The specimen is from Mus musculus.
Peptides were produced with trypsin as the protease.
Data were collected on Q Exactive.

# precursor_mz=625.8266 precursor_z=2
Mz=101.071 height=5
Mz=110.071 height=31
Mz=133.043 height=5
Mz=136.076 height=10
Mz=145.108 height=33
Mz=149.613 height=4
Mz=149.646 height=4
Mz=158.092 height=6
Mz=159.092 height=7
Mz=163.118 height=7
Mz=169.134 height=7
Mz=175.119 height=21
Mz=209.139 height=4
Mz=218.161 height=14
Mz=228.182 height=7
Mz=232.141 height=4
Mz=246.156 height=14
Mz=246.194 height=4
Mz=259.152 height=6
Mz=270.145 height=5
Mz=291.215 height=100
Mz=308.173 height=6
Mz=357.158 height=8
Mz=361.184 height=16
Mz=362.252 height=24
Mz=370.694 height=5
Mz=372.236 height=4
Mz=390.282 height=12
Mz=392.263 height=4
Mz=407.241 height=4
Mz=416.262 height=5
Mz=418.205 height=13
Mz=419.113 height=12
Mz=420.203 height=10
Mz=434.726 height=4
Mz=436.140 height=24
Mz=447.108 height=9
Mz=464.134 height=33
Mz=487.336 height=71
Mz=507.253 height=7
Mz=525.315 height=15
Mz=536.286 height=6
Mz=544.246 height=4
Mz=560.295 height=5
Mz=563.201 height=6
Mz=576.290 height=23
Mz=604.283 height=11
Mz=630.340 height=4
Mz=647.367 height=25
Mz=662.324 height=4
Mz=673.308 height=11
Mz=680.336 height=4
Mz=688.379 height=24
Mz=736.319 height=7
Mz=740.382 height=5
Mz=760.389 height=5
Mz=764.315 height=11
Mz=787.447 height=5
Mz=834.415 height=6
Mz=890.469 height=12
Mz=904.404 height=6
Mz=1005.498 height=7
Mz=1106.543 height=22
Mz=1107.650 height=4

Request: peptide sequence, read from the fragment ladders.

Neutral precursor mass: 1249.639 Da, from m/z 625.8266 at charge 2+.

y series, read from the C-terminus, starting from water plus a proton (19.018):
y1 291.215: +272.197 = K(+144.10)
y2 390.282: +99.067 = V
y3 487.336: +97.054 = P
y4 647.367: +160.031 = C(+57.02)
y6 890.469: +243.102 = possibly D + Q, or E + N, or G + W
y7 1005.498: +115.029 = D
MH+ minus the last y ion: 245.15 = T with the terminal +144.10

For the b series, read from the N-terminus and start from a proton (1.007):
b1 246.156: +245.149 = T with the terminal +144.10
b2 361.184: +115.028 = D
b3 418.205: +57.021 = G
b4 604.283: +186.078 = W
b5 764.315: +160.032 = C(+57.02)
From the final b ion to the whole peptide (MH+ minus water): 468.32 = residues left unassigned

(+144.10)-TDGWC(+57.02)PVK(+144.10) is the matched peptide, and its calculated mass is 1249.637 Da.

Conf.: 0.99
What each peak is: y1 = 291.215, y3 = 487.336, cleaved tag = 145.108, y4 = 647.367, a4 = 576.290, b2 = 361.184, b1 = 246.156, a1 = 218.161, b3 = 418.205, y6 = 890.469, y2 = 390.282, b5 = 764.315, b4 = 604.283, internal-C(+57.02)PV = 357.158, a5 = 736.319, imm(W) = 159.092, y7 = 1005.498, imm(C(cam)) = 133.043, y4-NH3 = 630.340